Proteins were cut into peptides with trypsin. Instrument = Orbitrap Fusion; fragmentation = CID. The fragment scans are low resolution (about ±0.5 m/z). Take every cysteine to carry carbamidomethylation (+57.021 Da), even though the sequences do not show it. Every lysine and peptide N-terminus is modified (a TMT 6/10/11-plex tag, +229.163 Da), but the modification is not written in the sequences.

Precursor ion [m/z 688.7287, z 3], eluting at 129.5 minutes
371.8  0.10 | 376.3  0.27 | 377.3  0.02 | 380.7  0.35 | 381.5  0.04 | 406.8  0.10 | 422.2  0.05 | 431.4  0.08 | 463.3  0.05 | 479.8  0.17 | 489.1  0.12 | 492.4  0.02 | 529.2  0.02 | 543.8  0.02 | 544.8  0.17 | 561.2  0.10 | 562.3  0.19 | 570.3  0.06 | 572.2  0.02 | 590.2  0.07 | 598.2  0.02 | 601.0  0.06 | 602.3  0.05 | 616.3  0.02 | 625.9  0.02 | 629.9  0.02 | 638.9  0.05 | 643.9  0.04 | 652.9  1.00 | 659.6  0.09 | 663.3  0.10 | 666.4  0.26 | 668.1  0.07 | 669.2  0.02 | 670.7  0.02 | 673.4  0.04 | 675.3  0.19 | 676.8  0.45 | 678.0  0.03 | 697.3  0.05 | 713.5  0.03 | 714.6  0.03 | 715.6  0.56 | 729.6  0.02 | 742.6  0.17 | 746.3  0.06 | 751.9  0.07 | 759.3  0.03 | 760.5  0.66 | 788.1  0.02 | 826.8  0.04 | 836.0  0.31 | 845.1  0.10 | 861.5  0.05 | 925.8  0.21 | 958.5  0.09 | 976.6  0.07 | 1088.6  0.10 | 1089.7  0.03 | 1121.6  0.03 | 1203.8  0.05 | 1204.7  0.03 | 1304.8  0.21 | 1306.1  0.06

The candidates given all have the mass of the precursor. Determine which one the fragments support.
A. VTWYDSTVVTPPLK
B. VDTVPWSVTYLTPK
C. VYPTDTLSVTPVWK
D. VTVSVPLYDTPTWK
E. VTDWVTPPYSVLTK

D - VTVSVPLYDTPTWK.

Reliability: firm
Labelled peaks: 376.3 y1, 562.3 y2, 663.3 y3, 760.5 y4, 380.7 y4^2+, 861.5 y5, 431.4 y5^2+, 976.6 y6, 489.1 y6^2+, 570.3 y7^2+, 675.3 y9^2+, 529.2 b3, 616.3 b4, 715.6 b5, 406.8 b6^2+, 925.8 b7, 463.3 b7^2+, 1088.6 b8, 544.8 b8^2+, 1203.8 b9, 1304.8 b10, 652.9 b10^2+, 845.1 b13^2+, 958.5 y6-H2O, 1121.6 y7-H2O, 666.4 y9-H2O^2+, 643.9 b10-H2O^2+, 836.0 b13-H2O^2+, 377.3 y1 M+1, 1089.7 b8 M+1, 1204.7 b9 M+1